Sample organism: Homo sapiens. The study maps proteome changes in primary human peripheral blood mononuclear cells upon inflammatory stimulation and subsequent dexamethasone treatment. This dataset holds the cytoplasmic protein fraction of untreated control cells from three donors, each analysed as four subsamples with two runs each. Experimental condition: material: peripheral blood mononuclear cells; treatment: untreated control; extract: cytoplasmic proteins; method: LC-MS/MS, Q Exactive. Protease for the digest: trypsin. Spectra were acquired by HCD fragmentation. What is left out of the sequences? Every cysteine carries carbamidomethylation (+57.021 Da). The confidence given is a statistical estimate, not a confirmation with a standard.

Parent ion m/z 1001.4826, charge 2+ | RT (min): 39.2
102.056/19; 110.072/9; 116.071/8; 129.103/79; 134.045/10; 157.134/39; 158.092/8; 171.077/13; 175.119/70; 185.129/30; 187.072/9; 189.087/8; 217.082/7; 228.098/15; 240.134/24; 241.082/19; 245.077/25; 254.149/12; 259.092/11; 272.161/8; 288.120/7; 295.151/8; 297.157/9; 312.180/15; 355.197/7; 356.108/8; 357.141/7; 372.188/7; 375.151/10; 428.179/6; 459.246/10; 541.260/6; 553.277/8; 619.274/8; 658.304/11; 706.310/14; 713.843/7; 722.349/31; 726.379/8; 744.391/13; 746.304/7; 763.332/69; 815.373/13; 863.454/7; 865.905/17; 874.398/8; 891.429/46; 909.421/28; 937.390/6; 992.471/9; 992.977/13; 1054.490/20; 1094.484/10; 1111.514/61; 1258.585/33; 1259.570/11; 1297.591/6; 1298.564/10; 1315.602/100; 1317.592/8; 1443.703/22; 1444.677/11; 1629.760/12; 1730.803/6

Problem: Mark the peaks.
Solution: {"102.06": "E immonium", "110.07": "H immonium", "157.13": "a2", "158.09": "y1-NH3", "171.08": "ST-H2O internal", "175.12": "y1", "185.13": "b2", "187.07": "GE internal", "189.09": "ST internal", "254.15": "b3-H2O", "272.16": "b3", "288.12": "TGE internal", "295.15": "y2-NH3", "312.18": "y2", "355.20": "b4-H2O", "372.19": "GEKG internal", "375.15": "STGE internal", "459.25": "y3", "541.26": "b6-H2O", "619.27": "y4", "658.30": "y11++", "706.31": "y5", "713.84": "y12-NH3++", "722.35": "y12++", "726.38": "b8-H2O", "744.39": "b8", "746.30": "y6-NH3", "763.33": "y6", "865.91": "y15++", "874.40": "y7-NH3", "891.43": "y7", "909.42": "y16++", "992.47": "precursor-H2O++", "992.98": "precursor-NH3++", "1054.49": "y8", "1094.48": "y9-NH3", "1111.51": "y9", "1258.59": "y10", "1297.59": "y11-H2O", "1298.56": "y11-NH3", "1315.60": "y11", "1443.70": "y12", "1629.76": "y14", "1730.80": "y15"}

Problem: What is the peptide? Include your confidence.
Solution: ALSTGEKGFGYKGSCFHR
Reliability: almost certain, 99%

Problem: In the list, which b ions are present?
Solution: b2, b3 and b8.

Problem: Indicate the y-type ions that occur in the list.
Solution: y1, y2, y3, y4, y5, y6, y7, y8, y9, y10, y11, y12, y14, y15 and y16.